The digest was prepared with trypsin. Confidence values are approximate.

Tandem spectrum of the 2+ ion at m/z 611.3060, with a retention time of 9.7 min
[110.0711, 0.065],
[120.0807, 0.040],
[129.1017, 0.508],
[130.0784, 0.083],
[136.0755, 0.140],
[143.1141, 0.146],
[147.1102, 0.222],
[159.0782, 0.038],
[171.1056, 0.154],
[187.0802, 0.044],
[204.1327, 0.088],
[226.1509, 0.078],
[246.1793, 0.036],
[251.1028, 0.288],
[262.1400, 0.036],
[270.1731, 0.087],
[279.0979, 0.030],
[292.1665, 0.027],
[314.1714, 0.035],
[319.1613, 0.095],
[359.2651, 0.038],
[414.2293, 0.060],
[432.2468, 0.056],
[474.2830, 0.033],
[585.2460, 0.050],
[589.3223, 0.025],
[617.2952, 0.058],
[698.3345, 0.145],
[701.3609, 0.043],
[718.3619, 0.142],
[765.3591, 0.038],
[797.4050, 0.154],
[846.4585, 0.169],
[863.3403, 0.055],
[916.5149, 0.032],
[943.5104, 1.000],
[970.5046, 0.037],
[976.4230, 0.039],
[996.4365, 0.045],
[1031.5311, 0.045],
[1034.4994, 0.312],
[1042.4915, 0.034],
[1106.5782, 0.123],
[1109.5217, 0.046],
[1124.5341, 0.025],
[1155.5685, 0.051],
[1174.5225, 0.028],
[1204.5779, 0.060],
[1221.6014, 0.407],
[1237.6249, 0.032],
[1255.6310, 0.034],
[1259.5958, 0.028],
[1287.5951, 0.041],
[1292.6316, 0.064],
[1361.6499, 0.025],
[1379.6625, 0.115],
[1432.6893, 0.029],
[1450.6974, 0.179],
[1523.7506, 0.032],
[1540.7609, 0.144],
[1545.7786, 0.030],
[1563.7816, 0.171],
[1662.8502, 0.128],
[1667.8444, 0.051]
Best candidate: DYPKEDDLVK
Confidence: almost certain
Modifications: none | Elemental formula: C54H84N12O20 | Calculated mass: 1220.5925 Da | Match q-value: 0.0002 | Neutral mass: 1220.597 Da
Peaks accounted for:
| m/z | ion |
|---|---|
| 147.1102 | y1 |
| 246.1793 | y2 |
| 359.2651 | y3 |
| 589.3223 | y5 |
| 718.3619 | y6 |
| 846.4585 | y7 |
| 943.5104 | y8 |
| 1106.5782 | y9 |
| 279.0979 | b2 |
| 863.3403 | b7 |
| 976.4230 | b8 |
| 129.1017 | y1-H2O |
| 251.1028 | a2 |
| 1221.6014 | precursor |
| 698.3345 | int(PKEDDL) |
| 136.0755 | Y immonium |